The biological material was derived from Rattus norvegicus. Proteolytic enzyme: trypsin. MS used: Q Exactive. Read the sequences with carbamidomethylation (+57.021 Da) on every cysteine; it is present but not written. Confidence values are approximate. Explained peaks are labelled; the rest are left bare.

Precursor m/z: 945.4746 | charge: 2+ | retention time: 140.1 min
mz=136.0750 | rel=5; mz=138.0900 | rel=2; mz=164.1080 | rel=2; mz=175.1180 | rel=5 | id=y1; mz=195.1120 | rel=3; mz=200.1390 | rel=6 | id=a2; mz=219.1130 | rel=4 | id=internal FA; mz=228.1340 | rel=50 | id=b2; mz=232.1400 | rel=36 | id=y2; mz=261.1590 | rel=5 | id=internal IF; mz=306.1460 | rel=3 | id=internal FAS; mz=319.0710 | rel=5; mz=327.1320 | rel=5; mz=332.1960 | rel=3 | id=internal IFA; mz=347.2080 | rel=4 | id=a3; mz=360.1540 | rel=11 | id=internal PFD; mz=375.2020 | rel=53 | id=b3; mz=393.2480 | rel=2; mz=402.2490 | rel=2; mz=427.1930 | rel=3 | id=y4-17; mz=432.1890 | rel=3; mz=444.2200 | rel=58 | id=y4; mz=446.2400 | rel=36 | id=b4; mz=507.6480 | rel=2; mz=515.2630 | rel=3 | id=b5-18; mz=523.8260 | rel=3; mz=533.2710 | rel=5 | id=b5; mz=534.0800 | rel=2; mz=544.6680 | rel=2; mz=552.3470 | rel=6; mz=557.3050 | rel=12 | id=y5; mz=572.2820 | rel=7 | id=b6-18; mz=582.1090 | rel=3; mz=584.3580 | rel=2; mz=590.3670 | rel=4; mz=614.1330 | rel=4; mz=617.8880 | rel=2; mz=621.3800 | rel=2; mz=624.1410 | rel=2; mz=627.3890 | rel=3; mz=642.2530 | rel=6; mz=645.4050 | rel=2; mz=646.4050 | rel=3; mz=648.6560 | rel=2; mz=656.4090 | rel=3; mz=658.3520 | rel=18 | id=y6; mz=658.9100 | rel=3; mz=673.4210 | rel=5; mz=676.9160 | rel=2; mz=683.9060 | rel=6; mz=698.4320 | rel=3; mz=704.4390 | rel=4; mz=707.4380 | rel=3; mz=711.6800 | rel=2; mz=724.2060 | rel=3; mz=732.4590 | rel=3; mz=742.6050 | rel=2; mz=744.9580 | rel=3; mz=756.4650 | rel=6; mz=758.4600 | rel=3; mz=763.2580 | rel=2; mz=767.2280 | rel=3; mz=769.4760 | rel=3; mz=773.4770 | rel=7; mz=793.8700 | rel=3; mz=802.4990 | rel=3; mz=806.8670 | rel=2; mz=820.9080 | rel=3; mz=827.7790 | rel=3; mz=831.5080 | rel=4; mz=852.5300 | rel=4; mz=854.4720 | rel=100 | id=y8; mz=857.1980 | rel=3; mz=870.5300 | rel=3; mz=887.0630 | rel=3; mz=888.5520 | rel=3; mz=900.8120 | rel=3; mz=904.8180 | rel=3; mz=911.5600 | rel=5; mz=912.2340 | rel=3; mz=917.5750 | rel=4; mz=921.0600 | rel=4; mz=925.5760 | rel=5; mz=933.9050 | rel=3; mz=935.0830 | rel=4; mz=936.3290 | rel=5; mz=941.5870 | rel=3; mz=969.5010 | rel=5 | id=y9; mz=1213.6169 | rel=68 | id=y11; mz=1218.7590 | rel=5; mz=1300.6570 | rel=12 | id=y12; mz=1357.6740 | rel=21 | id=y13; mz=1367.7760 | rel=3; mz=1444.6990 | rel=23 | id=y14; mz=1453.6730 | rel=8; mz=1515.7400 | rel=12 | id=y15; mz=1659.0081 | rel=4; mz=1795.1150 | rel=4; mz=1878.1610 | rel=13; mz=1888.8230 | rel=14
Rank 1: [Carbamyl]-AIFASGSPFDPVTLPDGR
Conf.: 90%
Modified residues: carbamylation on the N-terminus | Molecular formula: C85H128N22O27 | Precursor error: +1.4 ppm | Intensity explained: 67% | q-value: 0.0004 | Protein: NADP-dependent malic enzyme (Me1, P13697) | Position in protein: 428-445